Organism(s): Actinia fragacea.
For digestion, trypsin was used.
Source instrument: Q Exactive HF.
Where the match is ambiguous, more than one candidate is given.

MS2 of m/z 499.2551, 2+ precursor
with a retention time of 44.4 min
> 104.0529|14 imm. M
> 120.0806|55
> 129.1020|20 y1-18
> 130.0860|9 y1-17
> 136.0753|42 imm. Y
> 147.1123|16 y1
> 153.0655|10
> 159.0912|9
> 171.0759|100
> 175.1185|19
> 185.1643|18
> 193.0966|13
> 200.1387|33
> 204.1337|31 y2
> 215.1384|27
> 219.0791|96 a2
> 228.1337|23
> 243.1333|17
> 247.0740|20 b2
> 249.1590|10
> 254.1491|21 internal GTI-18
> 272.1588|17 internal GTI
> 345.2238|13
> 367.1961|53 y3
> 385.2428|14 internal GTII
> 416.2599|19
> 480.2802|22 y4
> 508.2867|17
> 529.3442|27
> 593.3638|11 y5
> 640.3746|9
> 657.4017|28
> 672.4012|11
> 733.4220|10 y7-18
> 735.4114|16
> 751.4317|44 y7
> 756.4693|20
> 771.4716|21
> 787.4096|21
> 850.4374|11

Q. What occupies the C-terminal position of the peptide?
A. It is lysine (K).

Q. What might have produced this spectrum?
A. DMGTIIYGK 99%
Another precursor seems to contribute: ELVQLAAVR/2 at m/z 499.80, with 175.1185 y1, 243.1333 b2, 345.2238 y3, 416.2599 y4, 529.3442 y5, 657.4017 y6, 756.4693 y7